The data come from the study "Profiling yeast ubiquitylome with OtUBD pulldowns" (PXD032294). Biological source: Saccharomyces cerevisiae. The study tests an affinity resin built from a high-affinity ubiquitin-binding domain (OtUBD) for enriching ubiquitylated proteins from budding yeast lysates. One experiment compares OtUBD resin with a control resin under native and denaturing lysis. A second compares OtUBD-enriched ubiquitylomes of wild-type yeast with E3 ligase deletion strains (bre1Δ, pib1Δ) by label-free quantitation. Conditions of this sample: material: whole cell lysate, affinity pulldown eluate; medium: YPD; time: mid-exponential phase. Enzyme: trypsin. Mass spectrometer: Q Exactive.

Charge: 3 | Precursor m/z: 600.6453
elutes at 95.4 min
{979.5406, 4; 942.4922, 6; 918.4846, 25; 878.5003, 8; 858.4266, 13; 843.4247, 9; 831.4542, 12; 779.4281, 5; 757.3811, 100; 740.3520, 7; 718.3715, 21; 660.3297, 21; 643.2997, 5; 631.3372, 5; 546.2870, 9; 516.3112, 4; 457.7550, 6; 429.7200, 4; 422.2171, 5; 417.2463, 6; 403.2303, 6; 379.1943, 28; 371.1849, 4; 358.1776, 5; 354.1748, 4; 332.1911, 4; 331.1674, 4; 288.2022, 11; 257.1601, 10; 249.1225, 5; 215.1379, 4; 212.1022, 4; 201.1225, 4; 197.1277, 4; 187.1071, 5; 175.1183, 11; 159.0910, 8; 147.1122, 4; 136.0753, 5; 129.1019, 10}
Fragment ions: 175.1183: y1 +R, 288.2022: y2 +L, 417.2463: y3 +E, 546.2870: y4 +E, 660.3297: y5 +N, 757.3811: y6 +P, 379.1943: y6(2+), 858.4266: y7 +T, 429.7200: y7(2+), 358.1776: b3 +M[+15.9949]PL, 843.4247: b7, 422.2171: b7(2+), 942.4922: b8 +V, 643.2997: y5-NH3, 740.3520: y6-NH3, 779.4281: b7-CH4SO, 878.5003: b8-CH4SO, 979.5406: b9-CH4SO, 201.1225: int VT, 212.1022: int PN
Peptide call: M[+15.9949]PLKLEDVTPNEELR 0.99
Mods: oxidation on M1
Theoretical neutral mass: 1798.9135 Da
Matched intensity: 64%
Bond coverage: 9 of 14
From protein: E4 ubiquitin-protein ligase UFD2 (UFD2, P54860)
Protein positions: 927-941
Taxon: Saccharomyces cerevisiae
Measured neutral mass: 1798.914 Da
Residues whose order the peaks leave open: M1-L3, K4-D7